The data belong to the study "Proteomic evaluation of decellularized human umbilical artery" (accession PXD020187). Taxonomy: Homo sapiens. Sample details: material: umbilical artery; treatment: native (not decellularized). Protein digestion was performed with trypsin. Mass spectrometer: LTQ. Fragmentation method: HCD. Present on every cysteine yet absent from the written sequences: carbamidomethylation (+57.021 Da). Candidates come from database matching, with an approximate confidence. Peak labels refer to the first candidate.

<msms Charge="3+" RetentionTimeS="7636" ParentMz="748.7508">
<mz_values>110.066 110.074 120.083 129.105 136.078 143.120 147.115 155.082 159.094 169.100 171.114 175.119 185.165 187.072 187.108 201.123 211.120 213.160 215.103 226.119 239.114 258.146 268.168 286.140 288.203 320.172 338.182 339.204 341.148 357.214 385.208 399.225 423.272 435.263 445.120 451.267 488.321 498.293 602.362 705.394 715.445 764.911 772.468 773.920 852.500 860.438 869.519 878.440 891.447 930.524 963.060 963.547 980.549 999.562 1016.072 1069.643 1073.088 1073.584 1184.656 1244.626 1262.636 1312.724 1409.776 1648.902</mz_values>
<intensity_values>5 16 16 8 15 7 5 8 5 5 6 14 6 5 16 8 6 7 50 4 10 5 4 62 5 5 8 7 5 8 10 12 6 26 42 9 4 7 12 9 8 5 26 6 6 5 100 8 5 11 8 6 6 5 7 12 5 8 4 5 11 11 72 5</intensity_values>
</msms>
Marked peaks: 175.119: y1 +R, 288.203: y2 +L, 488.321: y4 +SL, 602.362: y5 +N, 715.445: y6 +L, 772.468: y7 +G, 869.519: y8 +P, 435.263: y8^2+, 1069.643: y10 +SL, 1184.656: y11 +D, 1312.724: y13 +GA, 1409.776: y14 +P, 705.394: y14^2+, 773.920: y15^2+ +H, 930.524: y18^2+ +LVT, 1073.088: y21^2+ +DAV, 215.103: b2 +VD, 286.140: b3 +A, 385.208: b4 +V, 498.293: b5 +L, 1262.636: b13, 852.500: y8-NH3, 764.911: y15-H2O^2+, 1244.626: b13-H2O, 187.108: a2, 258.146: a3, 357.214: a4, 155.082: int. PG, 171.114: int. AV, 185.165: int. VL-CO, 187.072: int. DA, 201.123: int. VT, 211.120: int. TH-CO, 213.160: int. VL, 226.119: int. PGA, 239.114: int. TH, 268.168: int. LPG, 320.172: int. VTH-H2O, 338.182: int. VTH, 341.148: int. PGAD, 399.225: int. DAVL, 451.267: int. LVTH, 1073.584: y21^2+ isotope
Leading candidate: VDAVLVTHPGADSLPGLNSLLR 0.99
Elemental formula: C99H166N28O31 | Explained intensity: 76% | Protein's organism: Homo sapiens